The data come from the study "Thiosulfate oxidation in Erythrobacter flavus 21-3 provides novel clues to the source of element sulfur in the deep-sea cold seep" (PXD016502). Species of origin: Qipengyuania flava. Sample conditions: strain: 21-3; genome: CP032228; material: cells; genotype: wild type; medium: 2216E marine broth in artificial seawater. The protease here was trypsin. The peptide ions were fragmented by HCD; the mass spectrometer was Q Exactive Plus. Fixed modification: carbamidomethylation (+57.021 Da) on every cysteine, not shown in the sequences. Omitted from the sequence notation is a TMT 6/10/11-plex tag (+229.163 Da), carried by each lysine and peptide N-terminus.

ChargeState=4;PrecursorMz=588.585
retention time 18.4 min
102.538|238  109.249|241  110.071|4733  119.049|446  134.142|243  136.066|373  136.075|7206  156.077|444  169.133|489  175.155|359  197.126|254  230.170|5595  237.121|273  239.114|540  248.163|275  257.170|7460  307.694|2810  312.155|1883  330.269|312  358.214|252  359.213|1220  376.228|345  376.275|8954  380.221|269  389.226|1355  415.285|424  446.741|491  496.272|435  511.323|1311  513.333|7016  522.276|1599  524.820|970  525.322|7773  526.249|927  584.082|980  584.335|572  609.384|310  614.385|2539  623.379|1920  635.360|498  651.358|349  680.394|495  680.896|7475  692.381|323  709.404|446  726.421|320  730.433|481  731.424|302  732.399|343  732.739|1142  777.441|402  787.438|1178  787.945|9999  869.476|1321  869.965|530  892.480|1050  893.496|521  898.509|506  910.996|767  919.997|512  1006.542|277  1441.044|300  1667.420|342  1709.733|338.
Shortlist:
1. EYLGKPVDVDYTHK | 99%
Matched intensity: 86%
Protein match: Elongation factor G (fusA, A0A3T1CK08)
Position in protein: 490-503
Organism: Qipengyuania flava
Neutral mass: 2350.311 Da
Stretches of unproven order: P6-V7
Peaks accounted for:
110.07	H immonium
136.08	Y immonium
169.13	PV-CO internal
197.13	PV internal
230.17	whole tag
239.11	TH internal
257.17	y2++
307.69	y3++
312.16	PVD internal
359.21	b1
376.28	y1
380.22	y4-H2O++
389.23	y4++
415.29	GK internal
446.74	y5++
496.27	y6++
513.33	y2
522.28	b2
525.32	b5++
526.25	PVDVD internal
584.08	precursor-H2O++++
584.34	precursor-H2O++++ isotope
614.39	y3
623.38	b7++
635.36	b3
680.90	b8++
692.38	b4
730.43	b9++
777.44	y4
787.95	b10++
869.48	b11++
911.00	b12-H2O++
920.00	b12++